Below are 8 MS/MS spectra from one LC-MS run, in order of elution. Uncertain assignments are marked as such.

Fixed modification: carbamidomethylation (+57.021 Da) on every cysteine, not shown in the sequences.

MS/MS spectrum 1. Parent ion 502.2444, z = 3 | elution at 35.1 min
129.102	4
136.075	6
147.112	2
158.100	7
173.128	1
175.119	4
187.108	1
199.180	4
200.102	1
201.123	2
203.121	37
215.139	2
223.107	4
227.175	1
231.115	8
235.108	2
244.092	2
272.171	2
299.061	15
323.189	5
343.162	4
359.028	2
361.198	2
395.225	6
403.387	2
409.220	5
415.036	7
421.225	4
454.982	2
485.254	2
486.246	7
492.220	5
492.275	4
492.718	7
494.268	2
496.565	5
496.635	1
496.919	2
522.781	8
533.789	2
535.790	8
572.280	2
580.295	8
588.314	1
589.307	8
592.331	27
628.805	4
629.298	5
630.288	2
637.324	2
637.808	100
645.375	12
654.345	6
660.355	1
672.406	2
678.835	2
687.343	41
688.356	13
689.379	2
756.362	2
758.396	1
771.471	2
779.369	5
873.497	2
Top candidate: MVDDGNGKVEVWR
Estimated confidence: near certain, 99%
Alternative assignments: none found
Protein: Advillin (AVIL, O75366)
Peak labels:
129.102	4	n/a
136.075	6	n/a
147.112	2	n/a
158.100	7	n/a
173.128	1	n/a
175.119	4	y(1)+
187.108	1	n/a
199.180	4	n/a
200.102	1	n/a
201.123	2	n/a
203.121	37	a(2)+
215.139	2	n/a
223.107	4	n/a
227.175	1	n/a
231.115	8	b(2)+
235.108	2	n/a
244.092	2	n/a
272.171	2	n/a
299.061	15	n/a
323.189	5	n/a
343.162	4	n/a
359.028	2	n/a
361.198	2	y(2)+
395.225	6	n/a
403.387	2	n/a
409.220	5	n/a
415.036	7	n/a
421.225	4	n/a
454.982	2	n/a
485.254	2	n/a
486.246	7	n/a
492.220	5	n/a
492.275	4	n/a
492.718	7	n/a
494.268	2	y(8)++
496.565	5	prec-NH3+++
496.635	1	n/a
496.919	2	n/a
522.781	8	y(9)++
533.789	2	n/a
535.790	8	n/a
572.280	2	y(4)-NH3+
580.295	8	y(10)++
588.314	1	n/a
589.307	8	y(4)+
592.331	27	n/a
628.805	4	y(11)-H2O++
629.298	5	y(11)-NH3++
630.288	2	n/a
637.324	2	n/a
637.808	100	y(11)++
645.375	12	n/a
654.345	6	n/a
660.355	1	n/a
672.406	2	n/a
678.835	2	y(12)-NH3++
687.343	41	y(12)++
688.356	13	n/a
689.379	2	n/a
756.362	2	n/a
758.396	1	n/a
771.471	2	n/a
779.369	5	n/a
873.497	2	y(7)+

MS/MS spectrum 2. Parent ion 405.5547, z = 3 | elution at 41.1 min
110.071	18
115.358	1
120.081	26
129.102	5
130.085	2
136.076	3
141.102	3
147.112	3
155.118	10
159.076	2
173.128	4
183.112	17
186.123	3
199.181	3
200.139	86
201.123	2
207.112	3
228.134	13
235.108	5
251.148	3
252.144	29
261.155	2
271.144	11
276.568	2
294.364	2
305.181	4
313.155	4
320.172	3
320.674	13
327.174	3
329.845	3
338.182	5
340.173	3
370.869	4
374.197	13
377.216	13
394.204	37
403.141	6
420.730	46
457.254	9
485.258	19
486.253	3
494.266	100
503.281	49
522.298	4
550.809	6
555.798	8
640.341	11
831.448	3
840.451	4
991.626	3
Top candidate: NLFSLHPTTGK
Estimated confidence: near certain, 99%
Alternative assignments: none found
Protein: Protocadherin gamma-C4 (PCDHGC4, Q9Y5F7)
Peak labels:
110.071	18	H immonium
115.358	1	n/a
120.081	26	F immonium
129.102	5	y(1)-H2O+
130.085	2	y(1)-NH3+
136.076	3	n/a
141.102	3	n/a
147.112	3	y(1)+
155.118	10	n/a
159.076	2	TG internal
173.128	4	SL-CO internal
183.112	17	SL-H2O internal
186.123	3	y(2)-H2O+
199.181	3	n/a
200.139	86	a(2)+
201.123	2	SL internal
207.112	3	FS-CO internal
228.134	13	b(2)+
235.108	5	FS internal
251.148	3	LH internal
252.144	29	y(5)++
261.155	2	n/a
271.144	11	n/a
276.568	2	n/a
294.364	2	n/a
305.181	4	y(3)+
313.155	4	n/a
320.172	3	SLH-H2O internal
320.674	13	y(6)++
327.174	3	n/a
329.845	3	y(9)+++
338.182	5	SLH internal
340.173	3	n/a
370.869	4	n/a
374.197	13	n/a
377.216	13	y(7)++
394.204	37	n/a
403.141	6	n/a
420.730	46	y(8)++
457.254	9	n/a
485.258	19	y(9)-H2O++
486.253	3	y(5)-NH3+
494.266	100	y(9)++
503.281	49	y(5)+
522.298	4	n/a
550.809	6	y(10)++
555.798	8	n/a
640.341	11	y(6)+
831.448	3	n/a
840.451	4	y(8)+
991.626	3	n/a

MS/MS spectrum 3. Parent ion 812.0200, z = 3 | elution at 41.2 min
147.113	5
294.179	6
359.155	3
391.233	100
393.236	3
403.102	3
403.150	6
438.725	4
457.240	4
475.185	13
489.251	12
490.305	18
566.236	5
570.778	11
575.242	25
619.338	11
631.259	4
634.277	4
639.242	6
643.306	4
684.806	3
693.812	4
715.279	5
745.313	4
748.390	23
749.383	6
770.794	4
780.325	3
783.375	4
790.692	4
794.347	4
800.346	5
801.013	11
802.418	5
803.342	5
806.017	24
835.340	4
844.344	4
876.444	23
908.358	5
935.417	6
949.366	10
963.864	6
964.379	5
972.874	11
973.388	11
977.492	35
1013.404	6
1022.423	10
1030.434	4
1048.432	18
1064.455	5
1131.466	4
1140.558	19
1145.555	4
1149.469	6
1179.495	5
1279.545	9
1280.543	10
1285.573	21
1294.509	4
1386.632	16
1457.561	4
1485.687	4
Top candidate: DKDSGQN[+0.9840]GMVTCYTQEEVPFK
Estimated confidence: near certain, 98%
Alternative assignments: none found
Protein: Protocadherin gamma-B1 (PCDHGB1, Q9Y5G3)
Peak labels:
147.113	5	y(1)+
294.179	6	y(2)+
359.155	3	b(3)+
391.233	100	y(3)+
393.236	3	n/a
403.102	3	n/a
403.150	6	n/a
438.725	4	y(7)++
457.240	4	n/a
475.185	13	n/a
489.251	12	y(8)++
490.305	18	y(4)+
566.236	5	n/a
570.778	11	y(9)++
575.242	25	n/a
619.338	11	y(5)+
631.259	4	b(6)+
634.277	4	n/a
639.242	6	b(12)-NH3++
643.306	4	n/a
684.806	3	n/a
693.812	4	n/a
715.279	5	n/a
745.313	4	n/a
748.390	23	y(6)+
749.383	6	n/a
770.794	4	b(14)-H2O++
780.325	3	n/a
783.375	4	n/a
790.692	4	n/a
794.347	4	n/a
800.346	5	n/a
801.013	11	n/a
802.418	5	n/a
803.342	5	n/a
806.017	24	prec-H2O+++
835.340	4	b(15)-NH3++
844.344	4	n/a
876.444	23	y(7)+
908.358	5	b(16)++
935.417	6	n/a
949.366	10	n/a
963.864	6	b(17)-H2O++
964.379	5	b(17)-NH3++
972.874	11	b(17)++
973.388	11	n/a
977.492	35	y(8)+
1013.404	6	b(18)-H2O++
1022.423	10	b(18)++
1030.434	4	n/a
1048.432	18	n/a
1064.455	5	n/a
1131.466	4	n/a
1140.558	19	y(9)+
1145.555	4	n/a
1149.469	6	n/a
1179.495	5	n/a
1279.545	9	n/a
1280.543	10	n/a
1285.573	21	n/a
1294.509	4	b(12)+
1386.632	16	n/a
1457.561	4	b(13)+
1485.687	4	n/a

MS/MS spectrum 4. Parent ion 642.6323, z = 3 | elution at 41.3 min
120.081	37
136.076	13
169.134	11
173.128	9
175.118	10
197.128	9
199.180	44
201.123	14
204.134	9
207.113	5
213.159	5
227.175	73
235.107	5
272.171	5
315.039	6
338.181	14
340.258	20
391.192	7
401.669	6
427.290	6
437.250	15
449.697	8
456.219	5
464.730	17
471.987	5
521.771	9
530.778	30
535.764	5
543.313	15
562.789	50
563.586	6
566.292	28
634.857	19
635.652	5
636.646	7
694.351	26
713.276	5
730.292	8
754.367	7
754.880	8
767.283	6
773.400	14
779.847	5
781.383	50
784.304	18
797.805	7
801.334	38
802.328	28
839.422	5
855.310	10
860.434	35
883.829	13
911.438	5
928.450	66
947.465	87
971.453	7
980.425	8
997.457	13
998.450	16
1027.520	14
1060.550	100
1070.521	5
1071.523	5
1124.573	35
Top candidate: VTDANDN[+0.9840]APVFSQEVYR
Estimated confidence: toss-up, 50%
Alternative assignments: VTDAN[+0.9840]DNAPVFSQEVYR (toss-up, 40%); VTDANDNAPVFSQEVYR isolated at M+1 (long shot, 5%)
Protein: Protocadherin gamma-B1 (PCDHGB1, Q9Y5G3)
Peak labels, assuming the first:
120.081	37	F immonium
136.076	13	Y immonium
169.134	11	PV-CO internal
173.128	9	a(2)+
175.118	10	y(1)+
197.128	9	PV internal
199.180	44	n/a
201.123	14	b(2)+
204.134	9	n/a
207.113	5	FS-CO internal
213.159	5	n/a
227.175	73	n/a
235.107	5	FS internal
272.171	5	n/a
315.039	6	n/a
338.181	14	y(2)+
340.258	20	n/a
391.192	7	y(6)++
401.669	6	n/a
427.290	6	n/a
437.250	15	y(3)+
449.697	8	n/a
456.219	5	y(7)-NH3++
464.730	17	y(7)++
471.987	5	n/a
521.771	9	n/a
530.778	30	n/a
535.764	5	n/a
543.313	15	n/a
562.789	50	y(9)++
563.586	6	n/a
566.292	28	y(4)+
634.857	19	n/a
635.652	5	n/a
636.646	7	n/a
694.351	26	y(5)+
713.276	5	b(7)-H2O+
730.292	8	n/a
754.367	7	n/a
754.880	8	n/a
767.283	6	n/a
773.400	14	n/a
779.847	5	n/a
781.383	50	y(6)+
784.304	18	b(8)-H2O+
797.805	7	n/a
801.334	38	n/a
802.328	28	b(8)+
839.422	5	n/a
855.310	10	n/a
860.434	35	n/a
883.829	13	n/a
911.438	5	n/a
928.450	66	y(7)+
947.465	87	n/a
971.453	7	n/a
980.425	8	b(10)-H2O+
997.457	13	n/a
998.450	16	b(10)+
1027.520	14	y(8)+
1060.550	100	n/a
1070.521	5	n/a
1071.523	5	n/a
1124.573	35	y(9)+

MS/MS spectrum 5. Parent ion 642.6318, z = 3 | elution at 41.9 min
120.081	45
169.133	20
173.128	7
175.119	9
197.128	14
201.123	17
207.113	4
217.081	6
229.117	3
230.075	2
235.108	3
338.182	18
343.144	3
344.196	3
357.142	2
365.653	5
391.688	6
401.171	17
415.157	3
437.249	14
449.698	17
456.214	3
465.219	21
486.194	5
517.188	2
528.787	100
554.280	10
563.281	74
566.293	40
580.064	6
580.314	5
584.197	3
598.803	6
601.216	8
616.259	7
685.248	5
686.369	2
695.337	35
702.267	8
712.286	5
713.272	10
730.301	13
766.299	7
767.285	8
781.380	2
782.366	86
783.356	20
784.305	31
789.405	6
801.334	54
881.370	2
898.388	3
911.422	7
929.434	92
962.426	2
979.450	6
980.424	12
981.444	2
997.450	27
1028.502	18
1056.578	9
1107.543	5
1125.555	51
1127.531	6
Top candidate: VTDANDNAPVFSQ[+0.9840]EVYR
Estimated confidence: near certain, 99%
Alternative assignments: none found
Protein: Protocadherin gamma-B1 (PCDHGB1, Q9Y5G3)
Peak labels:
120.081	45	F immonium
169.133	20	PV-CO internal
173.128	7	a(2)+
175.119	9	y(1)+
197.128	14	PV internal
201.123	17	b(2)+
207.113	4	FS-CO internal
217.081	6	TD internal
229.117	3	EV internal
230.075	2	ND internal
235.108	3	FS internal
338.182	18	y(2)+
343.144	3	n/a
344.196	3	PVF internal
357.142	2	n/a
365.653	5	n/a
391.688	6	y(6)++
401.171	17	n/a
415.157	3	ANDN internal
437.249	14	y(3)+
449.698	17	n/a
456.214	3	y(7)-H2O++
465.219	21	y(7)++
486.194	5	n/a
517.188	2	n/a
528.787	100	n/a
554.280	10	y(9)-H2O++
563.281	74	y(9)++
566.293	40	y(4)+
580.064	6	n/a
580.314	5	n/a
584.197	3	n/a
598.803	6	y(10)++
601.216	8	n/a
616.259	7	b(6)+
685.248	5	n/a
686.369	2	n/a
695.337	35	y(5)+
702.267	8	n/a
712.286	5	b(7)-H2O+
713.272	10	b(7)-NH3+
730.301	13	b(7)+
766.299	7	n/a
767.285	8	n/a
781.380	2	n/a
782.366	86	y(6)+
783.356	20	n/a
784.305	31	b(8)-NH3+
789.405	6	n/a
801.334	54	b(8)+
881.370	2	b(9)-NH3+
898.388	3	b(9)+
911.422	7	y(7)-H2O+
929.434	92	y(7)+
962.426	2	n/a
979.450	6	b(10)-H2O+
980.424	12	b(10)-NH3+
981.444	2	n/a
997.450	27	b(10)+
1028.502	18	y(8)+
1056.578	9	n/a
1107.543	5	y(9)-H2O+
1125.555	51	y(9)+
1127.531	6	n/a

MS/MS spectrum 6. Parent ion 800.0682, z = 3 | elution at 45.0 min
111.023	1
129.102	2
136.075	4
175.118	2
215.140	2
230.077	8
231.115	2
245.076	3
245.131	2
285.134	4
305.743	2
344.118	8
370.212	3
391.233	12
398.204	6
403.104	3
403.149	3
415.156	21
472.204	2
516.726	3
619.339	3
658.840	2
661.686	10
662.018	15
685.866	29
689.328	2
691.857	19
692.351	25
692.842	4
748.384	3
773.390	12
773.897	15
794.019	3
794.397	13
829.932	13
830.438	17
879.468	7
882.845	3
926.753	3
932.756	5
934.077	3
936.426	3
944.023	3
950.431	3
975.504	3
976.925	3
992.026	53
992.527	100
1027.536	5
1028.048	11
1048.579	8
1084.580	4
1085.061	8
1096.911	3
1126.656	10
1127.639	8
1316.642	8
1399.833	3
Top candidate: NDNAPQVLYPRPGGSSVEMLPR isolated at M+1
Estimated confidence: very likely, 90%
Alternative assignments: none found
Protein: Protocadherin gamma-C3 (PCDHGC3, Q9UN70)
Peak labels:
111.023	1	n/a
129.102	2	n/a
136.075	4	Y immonium
175.118	2	y(1)+
215.140	2	n/a
230.077	8	b(2)+
231.115	2	n/a
245.076	3	n/a
245.131	2	n/a
285.134	4	n/a
305.743	2	n/a
344.118	8	b(3)+
370.212	3	n/a
391.233	12	n/a
398.204	6	n/a
403.104	3	n/a
403.149	3	n/a
415.156	21	b(4)+
472.204	2	n/a
516.726	3	n/a
619.339	3	n/a
658.840	2	n/a
661.686	10	n/a
662.018	15	n/a
685.866	29	n/a
689.328	2	n/a
691.857	19	y(13)++
692.351	25	n/a
692.842	4	n/a
748.384	3	n/a
773.390	12	y(14)++
773.897	15	y(14)++ isotope
794.019	3	n/a
794.397	13	n/a
829.932	13	y(15)++
830.438	17	y(15)++ isotope
879.468	7	y(16)++
882.845	3	n/a
926.753	3	n/a
932.756	5	n/a
934.077	3	n/a
936.426	3	n/a
944.023	3	n/a
950.431	3	n/a
975.504	3	y(9)+
976.925	3	n/a
992.026	53	y(18)++
992.527	100	y(18)++ isotope
1027.536	5	y(19)++
1028.048	11	n/a
1048.579	8	n/a
1084.580	4	y(20)++
1085.061	8	n/a
1096.911	3	n/a
1126.656	10	n/a
1127.639	8	n/a
1316.642	8	n/a
1399.833	3	n/a

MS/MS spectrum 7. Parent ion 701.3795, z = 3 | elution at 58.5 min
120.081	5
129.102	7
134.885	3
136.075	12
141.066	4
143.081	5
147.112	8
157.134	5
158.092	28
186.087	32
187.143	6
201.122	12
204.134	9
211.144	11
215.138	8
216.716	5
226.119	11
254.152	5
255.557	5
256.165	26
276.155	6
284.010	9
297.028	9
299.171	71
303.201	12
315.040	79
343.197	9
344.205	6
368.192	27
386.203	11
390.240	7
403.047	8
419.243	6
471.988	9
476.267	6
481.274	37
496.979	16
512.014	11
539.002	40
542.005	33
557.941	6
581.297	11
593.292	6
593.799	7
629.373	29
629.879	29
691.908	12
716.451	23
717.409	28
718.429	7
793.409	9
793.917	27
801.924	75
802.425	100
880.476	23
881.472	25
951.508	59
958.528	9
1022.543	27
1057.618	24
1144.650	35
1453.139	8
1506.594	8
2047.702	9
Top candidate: NAISLPQLNQAAYDSLVVGK isolated at M+1
Estimated confidence: very likely, 90%
Alternative assignments: none found
Protein: Cdc42 effector protein 1 (CDC42EP1, Q00587)
Peak labels:
120.081	5	n/a
129.102	7	y(1)-H2O+
134.885	3	n/a
136.075	12	Y immonium
141.066	4	n/a
143.081	5	n/a
147.112	8	y(1)+
157.134	5	n/a
158.092	28	a(2)+
186.087	32	b(2)+
187.143	6	n/a
201.122	12	n/a
204.134	9	y(2)+
211.144	11	n/a
215.138	8	n/a
216.716	5	n/a
226.119	11	n/a
254.152	5	n/a
255.557	5	n/a
256.165	26	VVG internal
276.155	6	n/a
284.010	9	n/a
297.028	9	n/a
299.171	71	b(3)+
303.201	12	y(3)+
315.040	79	n/a
343.197	9	n/a
344.205	6	n/a
368.192	27	b(4)-H2O+
386.203	11	b(4)+
390.240	7	n/a
403.047	8	n/a
419.243	6	n/a
471.988	9	n/a
476.267	6	n/a
481.274	37	b(5)-H2O+
496.979	16	n/a
512.014	11	n/a
539.002	40	n/a
542.005	33	n/a
557.941	6	n/a
581.297	11	n/a
593.292	6	n/a
593.799	7	n/a
629.373	29	n/a
629.879	29	n/a
691.908	12	n/a
716.451	23	n/a
717.409	28	y(7)+
718.429	7	n/a
793.409	9	y(15)-NH3++
793.917	27	y(15)-NH3++ isotope
801.924	75	y(15)++
802.425	100	y(15)++ isotope
880.476	23	y(8)+
881.472	25	y(8)+ isotope
951.508	59	n/a
958.528	9	y(18)++
1022.543	27	y(10)+
1057.618	24	n/a
1144.650	35	n/a
1453.139	8	n/a
1506.594	8	n/a
2047.702	9	n/a

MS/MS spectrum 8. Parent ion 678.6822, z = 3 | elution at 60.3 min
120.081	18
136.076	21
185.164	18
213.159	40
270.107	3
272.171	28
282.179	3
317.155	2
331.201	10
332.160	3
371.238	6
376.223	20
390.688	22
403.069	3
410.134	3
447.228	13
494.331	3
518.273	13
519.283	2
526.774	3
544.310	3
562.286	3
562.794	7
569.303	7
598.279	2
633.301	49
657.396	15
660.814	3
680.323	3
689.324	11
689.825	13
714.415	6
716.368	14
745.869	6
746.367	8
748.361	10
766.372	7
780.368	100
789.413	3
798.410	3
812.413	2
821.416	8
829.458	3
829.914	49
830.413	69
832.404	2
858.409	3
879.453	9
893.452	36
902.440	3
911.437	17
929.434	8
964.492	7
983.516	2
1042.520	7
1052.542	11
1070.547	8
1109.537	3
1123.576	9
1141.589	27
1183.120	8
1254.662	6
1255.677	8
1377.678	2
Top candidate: VLYPALGPDGSALFDM[+15.9949]VPR
Estimated confidence: near certain, 99%
Alternative assignments: none found
Peak labels:
120.081	18	F immonium
136.076	21	Y immonium
185.164	18	a(2)+
213.159	40	b(2)+
270.107	3	GPD internal
272.171	28	y(2)+
282.179	3	PAL internal
317.155	2	y(5)++
331.201	10	n/a
332.160	3	YPA internal
371.238	6	y(3)+
376.223	20	b(3)+
390.688	22	y(6)++
403.069	3	n/a
410.134	3	FDM[+15.9949] internal
447.228	13	y(7)++
494.331	3	n/a
518.273	13	y(4)+
519.283	2	n/a
526.774	3	n/a
544.310	3	b(5)+
562.286	3	n/a
562.794	7	n/a
569.303	7	y(5)-CH4SO+
598.279	2	n/a
633.301	49	y(5)+
657.396	15	b(6)+
660.814	3	y(12)++
680.323	3	y(13)-H2O++
689.324	11	y(13)++
689.825	13	y(13)++ isotope
714.415	6	b(7)+
716.368	14	y(6)-CH4SO+
745.869	6	y(14)++
746.367	8	y(14)++ isotope
748.361	10	n/a
766.372	7	n/a
780.368	100	y(6)+
789.413	3	n/a
798.410	3	n/a
812.413	2	n/a
821.416	8	n/a
829.458	3	y(7)-CH4SO+
829.914	49	y(16)++
830.413	69	y(16)++ isotope
832.404	2	n/a
858.409	3	n/a
879.453	9	n/a
893.452	36	y(7)+
902.440	3	y(17)-H2O++
911.437	17	y(17)++
929.434	8	n/a
964.492	7	y(8)+
983.516	2	b(10)+
1042.520	7	n/a
1052.542	11	b(11)-H2O+
1070.547	8	b(11)+
1109.537	3	n/a
1123.576	9	b(12)-H2O+
1141.589	27	b(12)+
1183.120	8	n/a
1254.662	6	b(13)+
1255.677	8	n/a
1377.678	2	n/a

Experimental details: The origin of the sample is Homo sapiens. Digestion: trypsin. Ion dissociation was performed by HCD.